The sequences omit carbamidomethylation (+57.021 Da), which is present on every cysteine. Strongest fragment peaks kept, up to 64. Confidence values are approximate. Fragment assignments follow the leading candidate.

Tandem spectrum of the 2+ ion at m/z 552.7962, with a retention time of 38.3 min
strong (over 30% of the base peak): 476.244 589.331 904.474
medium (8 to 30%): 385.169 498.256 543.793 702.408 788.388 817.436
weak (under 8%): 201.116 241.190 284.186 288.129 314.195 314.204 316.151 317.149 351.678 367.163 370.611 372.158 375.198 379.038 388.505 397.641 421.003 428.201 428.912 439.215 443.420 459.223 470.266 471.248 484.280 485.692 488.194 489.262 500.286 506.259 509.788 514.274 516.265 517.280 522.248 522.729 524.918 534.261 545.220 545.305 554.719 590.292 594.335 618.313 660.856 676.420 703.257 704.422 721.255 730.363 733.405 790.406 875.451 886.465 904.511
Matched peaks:
  375.198 y(3)
  476.244 y(4)
  589.331 y(5)
  702.408 y(6)
  817.436 y(7)
  904.474 y(8)
  516.265 b(5)
  459.223 y(4)-NH3
  886.465 y(8)-H2O
  500.286 y(9)-H2O++
  385.169 b(4)-H2O
  498.256 b(5)-H2O
  543.793 precursor-H2O++
  316.151 LSD internal
Leading candidate: SLSDLLTAER [0.99]
Mods: none | Calculated monoisotopic mass: 1103.5823 Da | Mass error: -4.0 ppm | Matched intensity: 65% | Bonds covered: 6 of 9 | Organism: Caulobacter vibrioides | Precursor neutral mass: 1103.578 Da | Order not fixed by the main ion series: S1-L2, A8-R10

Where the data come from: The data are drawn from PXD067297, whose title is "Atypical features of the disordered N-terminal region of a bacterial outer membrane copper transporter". Biological source: Caulobacter vibrioides NA1000. Protein cleavage by trypsin. Mass spectrometer: timsTOF Pro.